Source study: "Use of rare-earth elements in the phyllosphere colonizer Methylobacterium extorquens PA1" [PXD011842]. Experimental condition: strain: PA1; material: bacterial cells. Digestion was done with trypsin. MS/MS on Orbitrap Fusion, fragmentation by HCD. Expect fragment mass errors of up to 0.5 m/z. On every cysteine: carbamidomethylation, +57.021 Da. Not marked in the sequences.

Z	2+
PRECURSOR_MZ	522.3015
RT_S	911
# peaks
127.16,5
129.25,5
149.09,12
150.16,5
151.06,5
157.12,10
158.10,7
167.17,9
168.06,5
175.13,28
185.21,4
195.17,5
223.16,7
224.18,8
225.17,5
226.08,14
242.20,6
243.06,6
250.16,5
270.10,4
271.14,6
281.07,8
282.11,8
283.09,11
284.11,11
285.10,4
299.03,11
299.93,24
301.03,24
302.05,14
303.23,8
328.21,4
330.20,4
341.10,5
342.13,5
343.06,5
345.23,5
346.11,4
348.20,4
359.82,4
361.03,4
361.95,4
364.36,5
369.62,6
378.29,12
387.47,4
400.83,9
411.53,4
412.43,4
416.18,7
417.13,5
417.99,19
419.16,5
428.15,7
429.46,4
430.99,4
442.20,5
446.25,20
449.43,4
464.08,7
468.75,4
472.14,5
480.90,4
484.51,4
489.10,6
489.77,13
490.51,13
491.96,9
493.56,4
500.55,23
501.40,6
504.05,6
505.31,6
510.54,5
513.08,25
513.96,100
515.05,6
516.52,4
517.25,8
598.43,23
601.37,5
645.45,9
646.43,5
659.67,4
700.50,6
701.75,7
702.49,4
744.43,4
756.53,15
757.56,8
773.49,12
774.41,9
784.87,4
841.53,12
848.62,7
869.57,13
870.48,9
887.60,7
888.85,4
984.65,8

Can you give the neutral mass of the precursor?
Applying (m/z − 1.00728) × 2 yields 1042.588 Da.

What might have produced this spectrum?
RLQAETGLR (prob. 0.98)

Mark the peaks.
* 129.25 = a1+
* 157.12 = y1-H2O+
* 175.13 = y1+
* 242.20 = a2+
* 299.93 = b5++
* 328.21 = y3-NH3+
* 345.23 = y3+
* 446.25 = y4+
* 598.43 = b5+
* 756.53 = b7+
* 841.53 = a8+
* 869.57 = b8+
* 870.48 = b8+ isotope
* 887.60 = y8+